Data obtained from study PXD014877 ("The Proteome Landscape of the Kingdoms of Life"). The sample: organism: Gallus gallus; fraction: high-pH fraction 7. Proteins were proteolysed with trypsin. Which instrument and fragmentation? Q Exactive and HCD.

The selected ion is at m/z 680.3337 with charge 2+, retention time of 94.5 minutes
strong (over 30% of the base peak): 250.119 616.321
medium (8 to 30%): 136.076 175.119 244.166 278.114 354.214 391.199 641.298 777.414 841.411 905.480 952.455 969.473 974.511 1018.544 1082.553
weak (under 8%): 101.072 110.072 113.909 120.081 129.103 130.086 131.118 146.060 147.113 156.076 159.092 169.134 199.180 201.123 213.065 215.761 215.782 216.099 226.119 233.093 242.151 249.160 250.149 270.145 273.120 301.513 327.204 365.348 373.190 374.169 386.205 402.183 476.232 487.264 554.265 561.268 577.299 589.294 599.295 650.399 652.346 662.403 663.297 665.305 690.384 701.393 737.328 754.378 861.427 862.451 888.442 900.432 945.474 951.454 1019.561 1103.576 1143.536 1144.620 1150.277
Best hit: NYIQSLSYM(ox)PK
Estimated confidence: very high, 99%
Could also be: none in contention
Calculated monoisotopic mass: 1358.6540 Da; Mass error: -0.9 ppm; Intensity explained: 52%; Bonds covered: 9 of 10; Species: Gallus gallus; Stretches of unproven order: N1-Y2
Peak labels: {"101.072": "imm. Q", "129.103": "y1-18", "130.086": "y1-17", "136.076": "imm. Y", "147.113": "y1", "201.123": "internal-SL", "216.099": "internal-QS", "242.151": "internal-IQ", "244.166": "y2", "250.119": "a2", "278.114": "b2", "327.204": "y3-64", "373.190": "b3-18", "374.169": "b3-17", "391.199": "b3", "476.232": "y8-18^2+", "554.265": "y4", "577.299": "y5-64", "641.298": "y5", "690.384": "y6-64", "754.378": "y6", "777.414": "y7-64", "841.411": "y7", "905.480": "y8-64", "951.454": "b8-18", "952.455": "b8-17", "969.473": "b8", "1082.553": "y9"}